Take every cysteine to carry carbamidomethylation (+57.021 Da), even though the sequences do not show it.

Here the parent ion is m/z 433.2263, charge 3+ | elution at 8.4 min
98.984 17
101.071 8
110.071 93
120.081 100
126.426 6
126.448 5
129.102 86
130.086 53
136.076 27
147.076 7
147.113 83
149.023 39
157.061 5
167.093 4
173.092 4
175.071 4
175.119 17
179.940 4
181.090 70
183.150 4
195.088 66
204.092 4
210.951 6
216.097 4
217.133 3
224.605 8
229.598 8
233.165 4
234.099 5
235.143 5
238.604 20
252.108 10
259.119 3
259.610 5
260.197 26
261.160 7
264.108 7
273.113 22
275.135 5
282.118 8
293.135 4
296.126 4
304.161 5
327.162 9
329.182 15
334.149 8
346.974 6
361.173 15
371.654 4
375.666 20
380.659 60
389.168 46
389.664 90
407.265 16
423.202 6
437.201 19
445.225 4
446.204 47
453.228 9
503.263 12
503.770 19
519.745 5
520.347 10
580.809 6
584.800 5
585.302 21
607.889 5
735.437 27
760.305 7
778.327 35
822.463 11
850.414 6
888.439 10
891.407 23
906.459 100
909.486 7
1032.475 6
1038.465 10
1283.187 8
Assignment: HGGHSSSQLFIK
ID confidence: confident, 99%
Mods: none
Molecular formula: C57H88N18O17
Theoretical neutral mass: 1296.6575 Da
Backbone bonds with an ion: 10 of 11
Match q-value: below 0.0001
Organism: Sordaria macrospora
Precursor neutral mass: 1296.657 Da
Residues the ladder does not order: S7-Q8
Annotated peaks: 101.071 [immonium Q]; 110.071 [immonium H]; 120.081 [immonium F]; 129.102 [y1-H2O]; 130.086 [y1-NH3]; 147.076 [internal SS-CO]; 147.113 [y1]; 157.061 [internal SS-H2O]; 167.093 [a2]; 175.071 [internal SS]; 195.088 [b2]; 216.097 [internal SQ]; 229.598 [b5-H2O^2+]; 233.165 [internal LF-CO]; 234.099 [b3-H2O]; 238.604 [b5^2+]; 252.108 [b3]; 260.197 [y2]; 261.160 [internal LF]; 273.113 [b6-H2O^2+]; 282.118 [b6^2+]; 329.182 [internal SQL]; 361.173 [a4]; 380.659 [b8-H2O^2+]; 389.168 [b4]; 389.664 [b8^2+]; 407.265 [y3]; 437.201 [b9-H2O^2+]; 446.204 [b9^2+]; 519.745 [b10^2+]; 520.347 [y4]; 580.809 [y11^2+]; 735.437 [y6]; 760.305 [b8-H2O]; 778.327 [b8]; 822.463 [y7]; 891.407 [b9]; 1038.465 [b10]

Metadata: In terms of species, the sample is from Sordaria macrospora. Recorded for this sample: strain: R19027 (wild type); genotype: wild type; genome: PRJNA391581; material: mycelium; time: 7 days; medium: BMM liquid medium; method: trypsin digestion, pH 8. Digestion of the proteins employed trypsin.